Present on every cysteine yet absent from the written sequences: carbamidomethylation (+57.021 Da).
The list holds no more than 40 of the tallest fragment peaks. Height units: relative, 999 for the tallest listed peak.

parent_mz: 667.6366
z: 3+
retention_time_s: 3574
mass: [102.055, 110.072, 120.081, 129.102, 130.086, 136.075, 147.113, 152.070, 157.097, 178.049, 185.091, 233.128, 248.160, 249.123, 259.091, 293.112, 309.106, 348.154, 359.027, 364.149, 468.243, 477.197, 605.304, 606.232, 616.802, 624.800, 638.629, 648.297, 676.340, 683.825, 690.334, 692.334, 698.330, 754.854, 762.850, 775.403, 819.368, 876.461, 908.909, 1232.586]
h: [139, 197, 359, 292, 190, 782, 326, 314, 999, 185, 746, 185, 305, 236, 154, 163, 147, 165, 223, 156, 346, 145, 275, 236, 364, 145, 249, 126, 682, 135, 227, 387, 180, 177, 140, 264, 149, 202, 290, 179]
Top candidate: unassigned
Observed mass: 1999.888 Da

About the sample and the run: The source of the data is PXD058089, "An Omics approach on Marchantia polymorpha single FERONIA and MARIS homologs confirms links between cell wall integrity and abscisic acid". The sample is from Marchantia polymorpha. The sample: run type: fraction series; material: thallus with rhizoids; pooled conditions: Tak-1, Tak-2, Mpfer-1, Mpmri-1; extract: strong cation exchange fractionation; fraction: SCX fraction 8. For digestion, trypsin was used. The mass spectrometer used was Q Exactive Plus, with HCD as the fragmentation method.